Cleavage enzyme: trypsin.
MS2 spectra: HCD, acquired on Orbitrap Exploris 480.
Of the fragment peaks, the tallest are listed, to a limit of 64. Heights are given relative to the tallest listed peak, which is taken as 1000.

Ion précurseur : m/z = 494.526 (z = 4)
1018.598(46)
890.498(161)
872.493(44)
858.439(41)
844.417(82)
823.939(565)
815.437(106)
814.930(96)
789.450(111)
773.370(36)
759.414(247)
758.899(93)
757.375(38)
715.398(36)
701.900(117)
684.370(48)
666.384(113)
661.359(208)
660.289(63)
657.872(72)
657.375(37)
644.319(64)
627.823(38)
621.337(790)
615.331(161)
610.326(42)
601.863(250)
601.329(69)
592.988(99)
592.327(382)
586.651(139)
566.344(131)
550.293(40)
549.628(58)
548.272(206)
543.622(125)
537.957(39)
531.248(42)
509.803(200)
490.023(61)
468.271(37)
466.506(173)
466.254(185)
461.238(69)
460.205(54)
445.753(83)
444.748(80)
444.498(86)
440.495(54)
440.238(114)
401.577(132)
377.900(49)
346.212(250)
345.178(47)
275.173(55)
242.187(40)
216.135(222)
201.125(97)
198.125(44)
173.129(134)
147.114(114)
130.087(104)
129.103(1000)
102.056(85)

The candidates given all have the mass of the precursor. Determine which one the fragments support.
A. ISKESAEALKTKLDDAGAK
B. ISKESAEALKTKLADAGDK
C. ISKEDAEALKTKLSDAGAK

The answer is ISKEDAEALKTKLSDAGAK, option C.

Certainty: confident
Fragment matches: y1-H2O at 129.10; y18+++ at 621.34; y16++ at 823.94; y17+++ at 592.33; y12++ at 601.86; y4 at 346.21; y15++ at 759.41; internal SK at 216.14; y7 at 661.36; y6 at 548.27; y10++ at 509.80; y18++++ at 466.25; y18++++ iso1 at 466.51; y9 at 890.50; b17+++ at 586.65; a2 at 173.13; y12+++ at 401.58; y11++ at 566.34; y14++ at 701.90; y1 at 147.11; y13++ at 666.38; y8 at 789.45; b15++ at 815.44; y1-NH3 at 130.09; b2 at 201.13; y16-H2O++ at 814.93; y17++++ at 444.50; E immonium at 102.06; y9++ at 445.75; b8 at 844.42; y17++++ iso1 at 444.75; b12++ at 657.87; y5 at 461.24; p-H2O++++ at 490.02; y16+++ at 549.63; y3 at 275.17; internal SKED at 460.21; y11+++ at 377.90; internal SKE at 345.18; y10 at 1018.60; internal SK-H2O at 198.13; y9-H2O at 872.49; b18+++ at 610.33; y6-NH3 at 531.25; internal LK at 242.19; y14+++ at 468.27; y13-H2O++ at 657.38; b7 at 773.37